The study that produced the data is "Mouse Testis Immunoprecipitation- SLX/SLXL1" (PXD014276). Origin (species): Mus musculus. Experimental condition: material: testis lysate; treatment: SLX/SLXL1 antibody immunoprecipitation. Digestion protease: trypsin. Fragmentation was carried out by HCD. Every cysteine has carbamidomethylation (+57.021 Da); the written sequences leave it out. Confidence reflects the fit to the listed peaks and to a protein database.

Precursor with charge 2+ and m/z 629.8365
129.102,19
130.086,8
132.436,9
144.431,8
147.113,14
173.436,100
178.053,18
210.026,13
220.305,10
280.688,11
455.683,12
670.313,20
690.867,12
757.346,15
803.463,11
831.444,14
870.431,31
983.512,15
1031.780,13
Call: DRPSVN[Deamidated]SILEK
Match confidence: 95%
Alternative assignments: nothing close
Modified residues: deamidation on N6
Calculated mass: 1257.6565 Da
Share of listed intensity explained: 34%
Backbone bonds with an ion: 5 of 10
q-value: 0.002
Protein match: Serine/threonine-protein kinase Nek1 (Nek1, P51954)
Protein's organism: Mus musculus
Observed mass: 1257.658 Da
Residues the ladder does not order: D1-N6
Annotated peaks: {"y1": 147.113, "b6": 670.313, "b7": 757.346, "b8": 870.431, "b9": 983.512, "y1-H2O": 129.102, "y1-NH3": 130.086}